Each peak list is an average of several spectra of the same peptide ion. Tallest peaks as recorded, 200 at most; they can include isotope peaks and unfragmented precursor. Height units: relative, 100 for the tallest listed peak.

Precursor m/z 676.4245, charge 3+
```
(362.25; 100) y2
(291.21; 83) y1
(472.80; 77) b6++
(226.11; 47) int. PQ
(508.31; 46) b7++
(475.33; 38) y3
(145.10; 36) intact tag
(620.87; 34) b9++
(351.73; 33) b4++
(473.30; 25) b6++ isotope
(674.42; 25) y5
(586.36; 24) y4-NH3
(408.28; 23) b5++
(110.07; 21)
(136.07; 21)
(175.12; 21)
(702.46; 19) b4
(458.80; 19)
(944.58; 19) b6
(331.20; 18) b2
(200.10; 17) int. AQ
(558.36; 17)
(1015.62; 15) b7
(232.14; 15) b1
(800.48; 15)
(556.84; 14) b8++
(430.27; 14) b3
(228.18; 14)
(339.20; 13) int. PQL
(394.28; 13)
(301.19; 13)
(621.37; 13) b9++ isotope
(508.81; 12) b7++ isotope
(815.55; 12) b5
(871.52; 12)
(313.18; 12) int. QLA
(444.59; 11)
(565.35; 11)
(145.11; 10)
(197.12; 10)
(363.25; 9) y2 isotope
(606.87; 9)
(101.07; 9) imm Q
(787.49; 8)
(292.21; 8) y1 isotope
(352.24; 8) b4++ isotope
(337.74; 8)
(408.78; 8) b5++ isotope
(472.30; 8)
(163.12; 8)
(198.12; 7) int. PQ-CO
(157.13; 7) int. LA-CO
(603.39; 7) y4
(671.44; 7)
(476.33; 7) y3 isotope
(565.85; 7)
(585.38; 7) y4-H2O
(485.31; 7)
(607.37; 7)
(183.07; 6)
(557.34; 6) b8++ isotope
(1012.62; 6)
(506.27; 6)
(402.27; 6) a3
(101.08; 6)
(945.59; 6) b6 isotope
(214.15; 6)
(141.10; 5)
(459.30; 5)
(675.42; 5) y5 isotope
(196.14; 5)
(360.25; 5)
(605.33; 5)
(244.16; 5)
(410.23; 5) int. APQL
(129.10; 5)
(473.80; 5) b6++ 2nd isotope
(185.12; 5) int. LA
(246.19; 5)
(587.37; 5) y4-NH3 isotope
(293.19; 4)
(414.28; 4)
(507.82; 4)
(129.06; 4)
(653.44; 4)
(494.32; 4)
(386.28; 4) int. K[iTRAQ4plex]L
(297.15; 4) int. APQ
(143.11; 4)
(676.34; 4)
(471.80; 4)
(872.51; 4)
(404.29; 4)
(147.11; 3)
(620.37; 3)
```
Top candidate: [iTRAQ4plex]-SVVK[iTRAQ4plex]LEAPQLAQIAK[iTRAQ4plex]
Conf.: 99%
Competing matches: none close
Modified residues: an iTRAQ 4-plex tag on the N-terminus, an iTRAQ 4-plex tag on K4 and an iTRAQ 4-plex tag on K15
Monoisotopic mass: 2026.2516 Da
From protein: ATP synthase subunit delta, chloroplastic (ATPD, Q9SSS9)
Location: 159-173
Order not shown by the fragments: none

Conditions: This sample is of Arabidopsis thaliana origin. Fragmentation: HCD.